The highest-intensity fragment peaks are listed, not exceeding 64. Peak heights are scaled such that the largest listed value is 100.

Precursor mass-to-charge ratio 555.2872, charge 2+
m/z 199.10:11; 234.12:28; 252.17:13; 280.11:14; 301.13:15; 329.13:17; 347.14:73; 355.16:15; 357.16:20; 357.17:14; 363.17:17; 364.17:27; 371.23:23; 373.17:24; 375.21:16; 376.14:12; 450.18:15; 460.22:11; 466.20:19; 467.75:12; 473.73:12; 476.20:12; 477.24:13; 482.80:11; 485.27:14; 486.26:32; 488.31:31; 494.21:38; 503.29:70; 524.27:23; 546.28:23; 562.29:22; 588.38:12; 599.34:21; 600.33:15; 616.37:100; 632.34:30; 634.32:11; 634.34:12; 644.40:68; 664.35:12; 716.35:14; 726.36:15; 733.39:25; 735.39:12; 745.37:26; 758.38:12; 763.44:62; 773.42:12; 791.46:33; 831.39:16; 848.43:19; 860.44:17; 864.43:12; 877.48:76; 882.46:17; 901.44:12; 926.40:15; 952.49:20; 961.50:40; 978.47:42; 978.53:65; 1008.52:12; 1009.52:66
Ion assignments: y4+ at 503.29, y5+ at 616.37, y6+ at 763.44, y7+ at 877.48, y8+ at 978.53, b3+ at 347.14, b4+ at 494.21, b6+ at 735.39, b7+ at 864.43, b8+ at 978.47, y3-H2O+ at 357.17, y4-H2O+ at 485.27, y4-NH3+ at 486.26, y5-NH3+ at 599.34, y7-NH3+ at 860.44, y8-NH3+ at 961.50, b3-H2O+ at 329.13, b4-H2O+ at 476.20, p-H2O++ at 546.28, internal TNF at 363.17, internal NFI at 375.21
Candidate peptides:
1) MTNFIKENL (99%)
Modifications: none
Chemical formula: C49H80N12O15S
Precursor error: +1.1 ppm
Share of listed intensity explained: 48%
Backbone bonds with an ion: 8 of 8
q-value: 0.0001
Measured neutral mass: 1108.560 Da
Order not shown by the fragments: none

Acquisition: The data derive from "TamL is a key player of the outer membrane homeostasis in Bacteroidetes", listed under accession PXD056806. Sample: Flavobacterium johnsoniae. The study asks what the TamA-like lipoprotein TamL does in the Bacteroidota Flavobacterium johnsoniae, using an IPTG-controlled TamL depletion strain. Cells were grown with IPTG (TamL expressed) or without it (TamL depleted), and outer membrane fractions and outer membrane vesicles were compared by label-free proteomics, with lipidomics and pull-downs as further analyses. Sample conditions: medium: CYE medium. Proteolytic enzyme: trypsin. The data come from timsTOF Pro.